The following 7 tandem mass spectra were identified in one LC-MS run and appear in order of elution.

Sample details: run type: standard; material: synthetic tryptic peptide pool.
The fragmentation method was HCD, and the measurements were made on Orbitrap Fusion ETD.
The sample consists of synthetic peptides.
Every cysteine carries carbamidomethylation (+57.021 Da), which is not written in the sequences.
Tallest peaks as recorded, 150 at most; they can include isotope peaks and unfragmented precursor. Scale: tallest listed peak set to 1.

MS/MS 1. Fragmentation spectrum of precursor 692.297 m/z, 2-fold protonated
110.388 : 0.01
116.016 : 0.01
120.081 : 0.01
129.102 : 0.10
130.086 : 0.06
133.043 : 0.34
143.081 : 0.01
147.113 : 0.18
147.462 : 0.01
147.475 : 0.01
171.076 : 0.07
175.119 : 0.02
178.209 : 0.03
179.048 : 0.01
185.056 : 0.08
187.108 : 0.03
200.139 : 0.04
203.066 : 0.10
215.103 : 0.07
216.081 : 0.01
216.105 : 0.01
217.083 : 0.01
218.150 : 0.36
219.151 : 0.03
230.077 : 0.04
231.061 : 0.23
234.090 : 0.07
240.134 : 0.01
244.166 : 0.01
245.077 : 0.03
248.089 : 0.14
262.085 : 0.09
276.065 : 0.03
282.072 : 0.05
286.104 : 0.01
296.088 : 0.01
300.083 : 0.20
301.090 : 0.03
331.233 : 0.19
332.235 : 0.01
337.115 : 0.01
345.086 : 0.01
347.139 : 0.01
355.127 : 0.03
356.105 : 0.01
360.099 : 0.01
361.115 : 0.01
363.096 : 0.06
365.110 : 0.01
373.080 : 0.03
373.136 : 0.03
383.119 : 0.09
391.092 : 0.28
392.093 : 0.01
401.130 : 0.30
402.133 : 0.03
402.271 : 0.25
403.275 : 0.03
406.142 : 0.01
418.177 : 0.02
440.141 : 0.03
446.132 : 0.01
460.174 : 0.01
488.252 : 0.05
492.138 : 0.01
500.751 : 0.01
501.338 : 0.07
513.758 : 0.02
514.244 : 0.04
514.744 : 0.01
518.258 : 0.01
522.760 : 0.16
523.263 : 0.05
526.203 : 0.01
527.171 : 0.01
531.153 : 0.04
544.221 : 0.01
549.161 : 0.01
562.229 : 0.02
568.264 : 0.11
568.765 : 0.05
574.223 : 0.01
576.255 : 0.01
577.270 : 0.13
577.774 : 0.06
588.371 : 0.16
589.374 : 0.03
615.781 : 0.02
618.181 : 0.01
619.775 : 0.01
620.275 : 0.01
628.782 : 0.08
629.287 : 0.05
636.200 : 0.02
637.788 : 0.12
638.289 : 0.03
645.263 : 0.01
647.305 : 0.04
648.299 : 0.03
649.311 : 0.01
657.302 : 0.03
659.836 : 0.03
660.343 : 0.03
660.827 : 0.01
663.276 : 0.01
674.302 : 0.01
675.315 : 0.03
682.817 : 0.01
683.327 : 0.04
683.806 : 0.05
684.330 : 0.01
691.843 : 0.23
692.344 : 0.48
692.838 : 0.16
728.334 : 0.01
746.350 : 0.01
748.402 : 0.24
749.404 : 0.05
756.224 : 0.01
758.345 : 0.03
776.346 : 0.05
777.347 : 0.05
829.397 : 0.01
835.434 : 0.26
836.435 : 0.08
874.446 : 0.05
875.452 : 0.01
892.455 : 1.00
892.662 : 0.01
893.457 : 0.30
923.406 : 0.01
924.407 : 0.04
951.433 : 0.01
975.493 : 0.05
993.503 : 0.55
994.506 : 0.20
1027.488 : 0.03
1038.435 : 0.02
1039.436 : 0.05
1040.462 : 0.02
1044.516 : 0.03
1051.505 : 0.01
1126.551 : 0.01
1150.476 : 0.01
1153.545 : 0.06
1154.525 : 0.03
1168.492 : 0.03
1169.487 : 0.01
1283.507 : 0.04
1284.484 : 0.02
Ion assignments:
  147.113 y1 +K
  218.150 y2 +A
  331.233 y3 +L
  402.271 y4 +A
  501.338 y5 +V
  588.371 y6 +S
  748.402 y7 +C
  835.434 y8 +S
  892.455 y9 +G
  993.503 y10 +T
  577.270 y11^2 +C
  231.061 b2 +DD
  391.092 b3 +C
  492.138 b4 +T
  549.161 b5 +G
  129.102 y1-H2O
  130.086 y1-NH3
  200.139 y2-H2O
  874.446 y9-H2O
  975.493 y10-H2O
  488.252 y10-H2O^2
  568.264 y11-H2O^2
  373.080 b3-H2O
  531.153 b5-H2O
  618.181 b6-H2O
  203.066 a2
  363.096 a3
  187.108 internal SV
  234.090 internal CT-CO
  262.085 internal CT
  276.065 internal DC
  347.139 internal CSV
  406.142 internal CTGS
  418.177 internal CSVA
  133.043 Imm-C(cam)
  219.151 y2 isotope
  332.235 y3 isotope
  392.093 b3 isotope
  403.275 y4 isotope
  568.765 y11-H2O^2 isotope
  577.774 y11^2 isotope
  589.374 y6 isotope
  749.404 y7 isotope
  836.435 y8 isotope
  875.452 y9-H2O isotope
  893.457 y9 isotope
  994.506 y10 isotope
Match: DDCTGSCSVALAK
ID confidence: 99%
Alternatives: none in contention

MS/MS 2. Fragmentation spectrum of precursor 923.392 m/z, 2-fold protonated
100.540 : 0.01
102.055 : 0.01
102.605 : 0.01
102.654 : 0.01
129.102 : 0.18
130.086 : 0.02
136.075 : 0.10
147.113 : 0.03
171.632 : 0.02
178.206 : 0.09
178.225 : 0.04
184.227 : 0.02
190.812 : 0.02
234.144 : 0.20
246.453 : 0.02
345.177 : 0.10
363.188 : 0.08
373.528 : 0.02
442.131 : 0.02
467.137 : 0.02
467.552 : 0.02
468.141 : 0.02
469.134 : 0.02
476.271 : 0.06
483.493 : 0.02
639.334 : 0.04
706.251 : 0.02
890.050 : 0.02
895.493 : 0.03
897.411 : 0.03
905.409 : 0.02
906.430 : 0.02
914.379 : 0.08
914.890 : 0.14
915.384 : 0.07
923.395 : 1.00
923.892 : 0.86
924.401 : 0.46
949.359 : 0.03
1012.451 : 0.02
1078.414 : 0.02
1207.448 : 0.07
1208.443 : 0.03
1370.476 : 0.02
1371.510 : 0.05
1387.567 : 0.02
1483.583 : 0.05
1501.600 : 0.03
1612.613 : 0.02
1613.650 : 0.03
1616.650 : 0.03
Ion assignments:
  147.113 y1 +K
  234.144 y2 +S
  363.188 y3 +E
  476.271 y4 +L
  639.334 y5 +Y
  897.411 y7 +EE
  1012.451 y8 +D
  1501.600 y11 +YM(+31.99)Y
  1616.650 y12 +D
  345.177 b3 +KTD
  949.359 b7
  1078.414 b8 +E
  1207.448 b9 +E
  1483.583 b11 +YL
  1612.613 b12 +E
  129.102 y1-H2O
  130.086 y1-NH3
  914.379 precursor-H2O^2
  914.890 precursor-NH3^2
  923.395 precursor^2
  442.131 internal DYM(+31.99)
  102.055 Imm-E
  136.075 Imm-Y
  915.384 precursor-NH3^2 isotope
  923.892 precursor^2 isotope
  924.401 precursor^2 2nd isotope
  1208.443 b9 isotope
Match: KTDYM(+31.99)YDEEYLESK
ID confidence: 85%
Alternatives: none of these, 15%

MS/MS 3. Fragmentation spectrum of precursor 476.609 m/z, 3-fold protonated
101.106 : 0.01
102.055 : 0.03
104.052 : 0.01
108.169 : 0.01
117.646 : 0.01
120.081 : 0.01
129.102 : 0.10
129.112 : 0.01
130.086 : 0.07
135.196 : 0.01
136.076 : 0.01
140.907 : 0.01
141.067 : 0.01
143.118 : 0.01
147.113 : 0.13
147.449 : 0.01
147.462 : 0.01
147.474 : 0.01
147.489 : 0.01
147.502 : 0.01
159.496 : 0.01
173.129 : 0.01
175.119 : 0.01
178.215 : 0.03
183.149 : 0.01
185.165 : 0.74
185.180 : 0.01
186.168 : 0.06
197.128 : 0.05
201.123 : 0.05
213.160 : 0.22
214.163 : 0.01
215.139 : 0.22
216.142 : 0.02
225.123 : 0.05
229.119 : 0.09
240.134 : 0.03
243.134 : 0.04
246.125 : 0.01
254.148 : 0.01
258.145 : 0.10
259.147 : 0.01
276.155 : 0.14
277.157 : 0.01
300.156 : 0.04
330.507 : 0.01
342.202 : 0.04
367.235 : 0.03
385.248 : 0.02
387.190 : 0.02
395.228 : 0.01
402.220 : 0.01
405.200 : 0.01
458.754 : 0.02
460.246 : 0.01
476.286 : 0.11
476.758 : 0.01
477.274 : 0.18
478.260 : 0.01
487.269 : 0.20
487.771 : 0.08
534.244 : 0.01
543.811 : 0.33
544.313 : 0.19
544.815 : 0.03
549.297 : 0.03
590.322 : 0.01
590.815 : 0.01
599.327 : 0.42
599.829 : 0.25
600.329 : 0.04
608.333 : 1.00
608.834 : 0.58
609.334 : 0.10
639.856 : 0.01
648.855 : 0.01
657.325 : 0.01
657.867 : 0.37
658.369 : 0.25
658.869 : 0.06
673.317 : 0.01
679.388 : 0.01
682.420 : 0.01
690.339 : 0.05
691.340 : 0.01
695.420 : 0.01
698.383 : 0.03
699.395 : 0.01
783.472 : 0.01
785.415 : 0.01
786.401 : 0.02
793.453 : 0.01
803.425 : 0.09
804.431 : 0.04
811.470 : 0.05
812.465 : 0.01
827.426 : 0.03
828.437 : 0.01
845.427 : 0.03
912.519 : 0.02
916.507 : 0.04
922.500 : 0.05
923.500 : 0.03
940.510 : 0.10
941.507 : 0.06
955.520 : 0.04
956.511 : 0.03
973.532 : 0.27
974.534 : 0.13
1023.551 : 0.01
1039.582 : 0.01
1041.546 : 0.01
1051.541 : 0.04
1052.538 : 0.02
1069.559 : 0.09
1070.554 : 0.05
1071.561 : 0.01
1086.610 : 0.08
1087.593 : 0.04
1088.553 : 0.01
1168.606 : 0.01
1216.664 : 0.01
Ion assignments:
  147.113 y1 +K
  276.155 y2 +E
  405.200 y3 +E
  534.244 y4 +E
  690.339 y5 +R
  803.425 y6 +L
  402.220 y6^2
  916.507 y7 +L
  458.754 y7^2
  973.532 y8 +G
  487.269 y8^2
  1086.610 y9 +L
  543.811 y9^2
  608.333 y10^2 +E
  657.867 y11^2 +V
  213.160 b2 +LV
  342.202 b3 +E
  129.102 y1-H2O
  130.086 y1-NH3
  258.145 y2-H2O
  387.190 y3-H2O
  673.317 y5-NH3
  785.415 y6-H2O
  786.401 y6-NH3
  955.520 y8-H2O
  956.511 y8-NH3
  478.260 y8-H2O^2
  599.327 y10-H2O^2
  648.855 y11-H2O^2
  185.165 a2
  201.123 internal VE-CO
  215.139 internal EL-CO
  225.123 internal EL-H2O
  229.119 internal VE
  243.134 internal EL
  300.156 internal ELG
  101.106 Imm-K
  102.055 Imm-E
  129.112 Imm-R
  186.168 a2 isotope
  214.163 b2 isotope
  216.142 internal EL-CO isotope
  259.147 y2-H2O isotope
  277.157 y2 isotope
  487.771 y8^2 isotope
  544.313 y9^2 isotope
  544.815 y9^2 2nd isotope
  599.829 y10-H2O^2 isotope
  600.329 y10-H2O^2 2nd isotope
  608.834 y10^2 isotope
  609.334 y10^2 2nd isotope
  658.369 y11^2 isotope
  658.869 y11^2 2nd isotope
  691.340 y5 isotope
  804.431 y6 isotope
  974.534 y8 isotope
Match: LVELGLLREEEK
ID confidence: 99%
Alternatives: none in contention

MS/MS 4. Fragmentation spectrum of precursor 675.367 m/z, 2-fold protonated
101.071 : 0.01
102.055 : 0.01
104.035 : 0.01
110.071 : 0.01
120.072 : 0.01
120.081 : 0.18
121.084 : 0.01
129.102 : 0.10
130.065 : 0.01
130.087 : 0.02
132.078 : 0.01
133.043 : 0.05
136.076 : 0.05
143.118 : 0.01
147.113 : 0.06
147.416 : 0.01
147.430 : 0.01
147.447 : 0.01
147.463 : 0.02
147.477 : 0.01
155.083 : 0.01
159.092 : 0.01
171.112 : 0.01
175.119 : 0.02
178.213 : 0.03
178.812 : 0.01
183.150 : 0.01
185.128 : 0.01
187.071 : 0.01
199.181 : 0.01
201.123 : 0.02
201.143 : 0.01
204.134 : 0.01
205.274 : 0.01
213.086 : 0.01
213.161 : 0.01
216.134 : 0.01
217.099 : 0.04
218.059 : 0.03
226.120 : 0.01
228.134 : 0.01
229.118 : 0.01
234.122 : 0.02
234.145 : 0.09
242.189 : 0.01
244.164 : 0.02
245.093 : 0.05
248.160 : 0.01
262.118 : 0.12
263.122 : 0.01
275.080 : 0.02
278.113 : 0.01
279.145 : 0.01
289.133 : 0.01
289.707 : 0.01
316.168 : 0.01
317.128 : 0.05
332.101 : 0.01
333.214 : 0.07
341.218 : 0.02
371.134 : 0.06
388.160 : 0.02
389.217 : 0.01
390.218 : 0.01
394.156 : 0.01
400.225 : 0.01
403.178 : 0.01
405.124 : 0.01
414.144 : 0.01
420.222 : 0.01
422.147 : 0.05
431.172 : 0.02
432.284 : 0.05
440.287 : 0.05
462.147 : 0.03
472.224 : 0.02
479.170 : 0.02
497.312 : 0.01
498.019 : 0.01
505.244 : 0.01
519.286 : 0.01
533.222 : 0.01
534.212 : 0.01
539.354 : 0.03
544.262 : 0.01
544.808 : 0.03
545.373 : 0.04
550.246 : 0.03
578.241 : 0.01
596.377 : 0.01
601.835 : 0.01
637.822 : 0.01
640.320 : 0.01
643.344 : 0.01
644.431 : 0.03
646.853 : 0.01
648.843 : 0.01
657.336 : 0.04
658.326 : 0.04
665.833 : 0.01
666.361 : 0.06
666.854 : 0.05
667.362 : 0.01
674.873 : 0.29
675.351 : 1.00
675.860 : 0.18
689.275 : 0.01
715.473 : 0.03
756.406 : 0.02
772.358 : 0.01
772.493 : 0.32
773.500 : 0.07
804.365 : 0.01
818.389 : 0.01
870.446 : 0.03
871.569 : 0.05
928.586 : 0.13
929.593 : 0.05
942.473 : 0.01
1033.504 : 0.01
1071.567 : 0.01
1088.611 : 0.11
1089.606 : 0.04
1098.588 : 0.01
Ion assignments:
  147.113 y1 +K
  234.145 y2 +S
  333.214 y3 +V
  432.284 y4 +V
  545.373 y5 +L
  644.431 y6 +V
  715.473 y7 +A
  772.493 y8 +G
  871.569 y9 +V
  928.586 y10 +G
  1088.611 y11 +C
  544.808 y11^2
  601.835 y12^2 +N
  262.118 b2 +FN
  422.147 b3 +C
  479.170 b4 +G
  578.241 b5 +V
  129.102 y1-H2O
  130.087 y1-NH3
  216.134 y2-H2O
  245.093 b2-NH3
  405.124 b3-NH3
  462.147 b4-NH3
  689.275 b7-NH3
  1098.588 b11-H2O
  234.122 a2
  394.156 a3
  550.246 a5
  666.361 precursor-H2O^2
  666.854 precursor-NH3^2
  143.118 internal AV-CO
  171.112 internal AV
  213.161 internal VL
  218.059 internal CG
  228.134 internal VGA
  275.080 internal NC
  317.128 internal CGV
  332.101 internal NCG
  341.218 internal GAVL
  431.172 internal NCGV
  120.081 Imm-F
  133.043 Imm-C(cam)
  121.084 Imm-F isotope
  263.122 b2 isotope
  667.362 precursor-NH3^2 isotope
  773.500 y8 isotope
  929.593 y10 isotope
  1089.606 y11 isotope
Match: FNCGVGAVLVVSK
ID confidence: 99%
Alternatives: none in contention

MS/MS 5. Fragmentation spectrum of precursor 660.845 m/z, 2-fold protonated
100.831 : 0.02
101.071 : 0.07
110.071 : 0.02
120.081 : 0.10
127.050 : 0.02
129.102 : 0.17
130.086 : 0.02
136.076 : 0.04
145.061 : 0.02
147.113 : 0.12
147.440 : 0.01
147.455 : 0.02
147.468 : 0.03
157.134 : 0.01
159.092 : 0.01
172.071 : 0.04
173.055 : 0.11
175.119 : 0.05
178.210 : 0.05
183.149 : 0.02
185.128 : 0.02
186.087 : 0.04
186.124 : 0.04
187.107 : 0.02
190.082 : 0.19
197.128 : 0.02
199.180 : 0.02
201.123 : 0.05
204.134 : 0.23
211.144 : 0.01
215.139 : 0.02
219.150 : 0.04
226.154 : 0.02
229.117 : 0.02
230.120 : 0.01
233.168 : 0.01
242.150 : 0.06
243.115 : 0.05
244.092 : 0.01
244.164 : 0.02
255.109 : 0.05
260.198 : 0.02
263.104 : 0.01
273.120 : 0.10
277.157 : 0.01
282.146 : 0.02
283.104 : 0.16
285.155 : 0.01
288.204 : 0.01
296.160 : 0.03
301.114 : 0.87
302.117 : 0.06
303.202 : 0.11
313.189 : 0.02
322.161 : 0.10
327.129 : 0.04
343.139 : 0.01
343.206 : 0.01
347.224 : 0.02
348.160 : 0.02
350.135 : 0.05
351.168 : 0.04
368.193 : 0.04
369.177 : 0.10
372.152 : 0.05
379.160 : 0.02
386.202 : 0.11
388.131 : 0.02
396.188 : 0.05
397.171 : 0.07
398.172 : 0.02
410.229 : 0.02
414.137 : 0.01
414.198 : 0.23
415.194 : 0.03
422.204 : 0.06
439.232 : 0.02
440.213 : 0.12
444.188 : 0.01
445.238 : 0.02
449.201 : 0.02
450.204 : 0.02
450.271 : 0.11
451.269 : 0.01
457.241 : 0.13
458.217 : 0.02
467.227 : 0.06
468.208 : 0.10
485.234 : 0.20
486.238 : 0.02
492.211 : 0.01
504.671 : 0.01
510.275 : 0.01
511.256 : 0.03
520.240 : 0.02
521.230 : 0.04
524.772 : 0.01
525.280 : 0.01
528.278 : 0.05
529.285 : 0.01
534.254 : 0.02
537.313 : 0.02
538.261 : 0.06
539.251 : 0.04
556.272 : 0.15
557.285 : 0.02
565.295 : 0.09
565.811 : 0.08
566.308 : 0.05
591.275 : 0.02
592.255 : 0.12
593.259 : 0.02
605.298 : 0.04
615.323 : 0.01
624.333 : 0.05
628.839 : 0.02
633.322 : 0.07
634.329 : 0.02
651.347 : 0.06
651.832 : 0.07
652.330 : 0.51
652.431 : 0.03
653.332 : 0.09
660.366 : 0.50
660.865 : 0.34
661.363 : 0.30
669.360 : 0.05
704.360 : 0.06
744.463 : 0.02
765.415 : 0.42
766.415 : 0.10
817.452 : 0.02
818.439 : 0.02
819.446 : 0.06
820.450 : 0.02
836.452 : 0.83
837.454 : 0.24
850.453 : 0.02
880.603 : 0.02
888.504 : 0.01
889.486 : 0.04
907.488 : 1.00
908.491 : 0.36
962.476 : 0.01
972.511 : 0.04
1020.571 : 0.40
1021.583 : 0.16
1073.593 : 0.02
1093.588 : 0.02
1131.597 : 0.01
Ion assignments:
  147.113 y1 +K
  204.134 y2 +G
  303.202 y3 +V
  450.271 y4 +F
  565.295 y5 +D
  652.330 y6 +S
  765.415 y7 +I
  836.452 y8 +A
  907.488 y9 +A
  1020.571 y10 +L
  173.055 b2 +N(+0.98)G
  301.114 b3 +Q
  414.198 b4 +L
  485.234 b5 +A
  556.272 b6 +A
  669.360 b7 +I
  129.102 y1-H2O
  130.086 y1-NH3
  186.124 y2-H2O
  187.107 y2-NH3
  818.439 y8-H2O
  445.238 y9-H2O^2
  1131.597 y11-NH3
  565.811 y11-H2O^2
  283.104 b3-H2O
  396.188 b4-H2O
  397.171 b4-NH3
  467.227 b5-H2O
  468.208 b5-NH3
  538.261 b6-H2O
  539.251 b6-NH3
  651.347 b7-H2O
  145.061 a2
  273.120 a3
  386.202 a4
  457.241 a5
  528.278 a6
  651.832 precursor-H2O^2
  157.134 internal LA-CO
  185.128 internal LA
  186.087 internal GQ
  201.123 internal IS
  242.150 internal QL
  263.104 internal DF
  313.189 internal QLA
  350.135 internal SDF
  449.201 internal SDFV
  101.071 Imm-Q
  120.081 Imm-F
  302.117 b3 isotope
  398.172 b4-NH3 isotope
  415.194 b4 isotope
  451.269 y4 isotope
  486.238 b5 isotope
  529.285 a6 isotope
  557.285 b6 isotope
  566.308 y11-H2O^2 isotope
  653.332 y6 isotope
  766.415 y7 isotope
  837.454 y8 isotope
  908.491 y9 isotope
  1021.583 y10 isotope
Match: N(+0.98)GQLAAISDFVGK
ID confidence: 98%
Alternatives: none in contention

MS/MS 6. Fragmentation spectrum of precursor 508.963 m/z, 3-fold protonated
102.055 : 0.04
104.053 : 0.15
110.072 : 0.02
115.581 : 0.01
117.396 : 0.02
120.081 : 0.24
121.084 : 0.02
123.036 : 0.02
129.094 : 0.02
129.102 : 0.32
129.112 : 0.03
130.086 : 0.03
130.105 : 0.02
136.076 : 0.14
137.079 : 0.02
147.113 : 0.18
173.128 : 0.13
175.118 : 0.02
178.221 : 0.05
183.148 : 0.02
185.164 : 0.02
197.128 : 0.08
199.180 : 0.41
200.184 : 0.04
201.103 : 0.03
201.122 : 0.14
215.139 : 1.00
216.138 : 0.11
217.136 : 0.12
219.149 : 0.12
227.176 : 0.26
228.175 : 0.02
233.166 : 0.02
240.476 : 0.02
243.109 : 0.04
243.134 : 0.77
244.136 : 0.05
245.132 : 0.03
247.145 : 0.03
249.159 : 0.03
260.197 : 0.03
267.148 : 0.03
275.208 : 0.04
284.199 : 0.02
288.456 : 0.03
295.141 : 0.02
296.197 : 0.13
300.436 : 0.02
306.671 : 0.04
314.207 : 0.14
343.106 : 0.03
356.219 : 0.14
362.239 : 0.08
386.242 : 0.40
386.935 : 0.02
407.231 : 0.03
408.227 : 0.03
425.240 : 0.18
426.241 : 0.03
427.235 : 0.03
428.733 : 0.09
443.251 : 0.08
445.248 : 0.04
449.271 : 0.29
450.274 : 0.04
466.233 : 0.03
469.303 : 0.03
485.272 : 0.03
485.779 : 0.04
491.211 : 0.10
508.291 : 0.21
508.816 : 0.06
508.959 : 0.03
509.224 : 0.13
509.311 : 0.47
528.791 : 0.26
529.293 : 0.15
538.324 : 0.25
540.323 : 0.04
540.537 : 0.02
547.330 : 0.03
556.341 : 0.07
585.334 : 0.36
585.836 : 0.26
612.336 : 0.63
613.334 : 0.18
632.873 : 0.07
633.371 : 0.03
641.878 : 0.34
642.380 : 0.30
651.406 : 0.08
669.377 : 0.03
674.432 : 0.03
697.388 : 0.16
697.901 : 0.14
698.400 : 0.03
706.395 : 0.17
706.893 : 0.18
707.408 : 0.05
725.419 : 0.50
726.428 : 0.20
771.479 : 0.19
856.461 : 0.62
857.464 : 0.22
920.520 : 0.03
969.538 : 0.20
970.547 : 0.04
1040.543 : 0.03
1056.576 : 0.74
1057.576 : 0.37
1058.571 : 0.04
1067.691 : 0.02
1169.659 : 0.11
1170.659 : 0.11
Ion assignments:
  147.113 y1 +K
  275.208 y2 +K
  362.239 y3 +S
  449.271 y4 +S
  612.336 y5 +Y
  306.671 y5^2
  725.419 y6 +L
  856.461 y7 +M
  428.733 y7^2
  969.538 y8 +I
  485.272 y8^2
  1056.576 y9 +S
  528.791 y9^2
  1169.659 y10 +L
  585.334 y10^2
  641.878 y11^2 +I
  706.395 y12^2 +E
  243.134 b2 +LE
  356.219 b3 +I
  469.303 b4 +L
  129.102 y1-H2O
  130.086 y1-NH3
  707.408 y6-H2O
  632.873 y11-H2O^2
  697.388 y12-H2O^2
  538.324 b5-H2O
  651.406 b6-H2O
  215.139 a2
  508.959 precursor^3
  173.128 internal LS-CO
  199.180 internal IL-CO
  201.122 internal LS
  216.138 internal SK
  217.136 internal IM-CO
  227.176 internal IL
  245.132 internal IM
  296.197 internal ILS-H2O
  314.207 internal ILS
  443.251 internal EILS
  445.248 internal LSIM
  466.233 internal YSSK
  102.055 Imm-E
  104.053 Imm-M
  136.076 Imm-Y
  130.105 y1-H2O isotope
  137.079 Imm-Y isotope
  200.184 internal IL-CO isotope
  228.175 internal IL isotope
  244.136 b2 isotope
  450.274 y4 isotope
  485.779 y8^2 isotope
  529.293 y9^2 isotope
  585.836 y10^2 isotope
  613.334 y5 isotope
  633.371 y11-H2O^2 isotope
  642.380 y11^2 isotope
  697.901 y12-H2O^2 isotope
  698.400 y12-H2O^2 2nd isotope
  706.893 y12^2 isotope
  726.428 y6 isotope
  857.464 y7 isotope
  970.547 y8 isotope
  1057.576 y9 isotope
  1058.571 y9 2nd isotope
  1170.659 y10 isotope
Match: LEILSIMLYSSKK
ID confidence: 99%
Alternatives: none in contention

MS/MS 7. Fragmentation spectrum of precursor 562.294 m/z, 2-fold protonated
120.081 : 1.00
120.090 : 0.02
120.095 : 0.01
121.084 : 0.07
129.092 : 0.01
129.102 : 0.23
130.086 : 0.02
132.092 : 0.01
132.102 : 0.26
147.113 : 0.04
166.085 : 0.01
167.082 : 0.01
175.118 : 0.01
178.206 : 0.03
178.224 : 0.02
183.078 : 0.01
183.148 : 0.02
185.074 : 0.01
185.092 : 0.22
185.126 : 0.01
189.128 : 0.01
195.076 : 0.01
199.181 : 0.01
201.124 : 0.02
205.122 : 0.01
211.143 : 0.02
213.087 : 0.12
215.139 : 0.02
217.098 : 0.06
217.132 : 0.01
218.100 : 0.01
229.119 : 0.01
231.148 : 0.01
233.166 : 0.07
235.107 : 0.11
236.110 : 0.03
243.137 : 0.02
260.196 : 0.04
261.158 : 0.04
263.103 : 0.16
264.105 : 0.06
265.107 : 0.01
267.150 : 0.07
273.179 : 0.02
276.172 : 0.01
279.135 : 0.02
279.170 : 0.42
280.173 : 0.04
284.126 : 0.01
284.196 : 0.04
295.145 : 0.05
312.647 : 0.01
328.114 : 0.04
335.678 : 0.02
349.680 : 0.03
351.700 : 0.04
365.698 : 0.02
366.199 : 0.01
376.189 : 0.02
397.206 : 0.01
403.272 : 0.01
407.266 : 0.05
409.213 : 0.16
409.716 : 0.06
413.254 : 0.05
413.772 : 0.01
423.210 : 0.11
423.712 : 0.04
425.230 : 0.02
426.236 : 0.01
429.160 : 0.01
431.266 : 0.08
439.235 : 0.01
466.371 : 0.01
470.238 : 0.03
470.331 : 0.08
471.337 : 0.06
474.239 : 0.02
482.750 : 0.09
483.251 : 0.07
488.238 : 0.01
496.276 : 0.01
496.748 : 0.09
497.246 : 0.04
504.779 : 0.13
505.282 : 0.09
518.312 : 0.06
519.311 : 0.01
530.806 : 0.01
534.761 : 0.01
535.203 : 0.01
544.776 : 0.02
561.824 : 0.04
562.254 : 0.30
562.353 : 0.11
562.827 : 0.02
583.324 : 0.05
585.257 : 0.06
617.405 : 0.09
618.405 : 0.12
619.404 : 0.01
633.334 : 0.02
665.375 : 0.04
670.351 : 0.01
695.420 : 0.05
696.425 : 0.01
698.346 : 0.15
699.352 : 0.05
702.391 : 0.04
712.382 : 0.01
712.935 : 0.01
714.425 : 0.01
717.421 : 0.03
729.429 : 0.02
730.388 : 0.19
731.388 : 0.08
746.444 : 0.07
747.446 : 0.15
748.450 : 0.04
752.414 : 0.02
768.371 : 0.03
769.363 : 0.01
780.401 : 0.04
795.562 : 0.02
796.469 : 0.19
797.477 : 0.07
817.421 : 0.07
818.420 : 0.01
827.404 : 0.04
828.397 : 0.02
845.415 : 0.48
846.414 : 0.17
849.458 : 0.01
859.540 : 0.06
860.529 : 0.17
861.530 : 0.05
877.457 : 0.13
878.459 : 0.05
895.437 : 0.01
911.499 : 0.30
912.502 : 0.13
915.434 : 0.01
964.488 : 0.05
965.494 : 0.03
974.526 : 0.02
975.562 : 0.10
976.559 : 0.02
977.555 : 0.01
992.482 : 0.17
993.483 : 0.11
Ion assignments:
  132.102 y1 +L
  279.170 y2 +F
  695.420 y5 +RLF
  796.469 y6 +T
  911.499 y7 +D
  504.779 y8^2 +P
  213.087 b2 +DP
  328.114 b3 +D
  429.160 b4 +T
  585.257 b5 +R
  698.346 b6 +L
  349.680 b6^2
  845.415 b7 +F
  423.210 b7^2
  992.482 b8 +F
  496.748 b8^2
  261.158 y2-H2O
  195.076 b2-H2O
  284.126 b5-H2O^2
  827.404 b7-H2O
  185.092 a2
  670.351 a6
  817.421 a7
  964.488 a8
  267.150 internal FF-CO
  295.145 internal FF
  470.238 internal PDTR
  518.312 internal TRLF
  583.324 internal PDTRL
  730.388 internal PDTRLF
  120.081 Imm-F
  121.084 Imm-F isotope
  280.173 y2 isotope
  423.712 b7^2 isotope
  497.246 b8^2 isotope
  505.282 y8^2 isotope
  519.311 internal TRLF isotope
  696.425 y5 isotope
  699.352 b6 isotope
  731.388 internal PDTRLF isotope
  797.477 y6 isotope
  818.420 a7 isotope
  828.397 b7-H2O isotope
  846.414 b7 isotope
  912.502 y7 isotope
  965.494 a8 isotope
  993.483 b8 isotope
Match: DPDTRLFFL
ID confidence: 99%
Alternatives: none in contention